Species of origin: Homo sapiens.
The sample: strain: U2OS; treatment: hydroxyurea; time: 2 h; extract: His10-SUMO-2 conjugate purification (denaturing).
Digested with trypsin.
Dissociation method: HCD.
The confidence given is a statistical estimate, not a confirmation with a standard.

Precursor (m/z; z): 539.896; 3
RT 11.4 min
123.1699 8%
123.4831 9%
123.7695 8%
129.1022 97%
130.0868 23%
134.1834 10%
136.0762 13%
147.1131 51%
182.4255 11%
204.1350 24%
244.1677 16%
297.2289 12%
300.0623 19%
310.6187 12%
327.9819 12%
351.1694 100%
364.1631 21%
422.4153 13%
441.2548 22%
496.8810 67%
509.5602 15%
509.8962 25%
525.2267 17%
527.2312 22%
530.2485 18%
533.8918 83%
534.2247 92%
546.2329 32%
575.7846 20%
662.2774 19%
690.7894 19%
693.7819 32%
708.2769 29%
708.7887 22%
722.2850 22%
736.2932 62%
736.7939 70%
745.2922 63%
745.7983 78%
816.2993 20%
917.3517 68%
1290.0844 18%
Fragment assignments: 147.1131 -> y_1 +K, 204.1350 -> y_2 +G, 364.1631 -> y_3 +C(+57.02), 527.2312 -> y_4 +Y, 816.2993 -> y_6 +C(+57.02)E, 917.3517 -> y_7 +T, 496.8810 -> y_12+++, 351.1694 -> b_6++, 546.2329 -> b_9++ +TC(+57.02)E, 736.2932 -> b_12++ +YC(+57.02)G, 129.1022 -> y_1-H2O, 130.0868 -> y_1-NH3, 533.8918 -> precursor-H2O+++, 534.2247 -> precursor-NH3+++, 136.0762 -> immonium Y, 736.7939 -> b_12++ isotope
Top candidate: EGRRSDTC(+57.02)EYC(+57.02)GK - 0.99
Order not fixed by the main ion series: G2-D6, C8-E9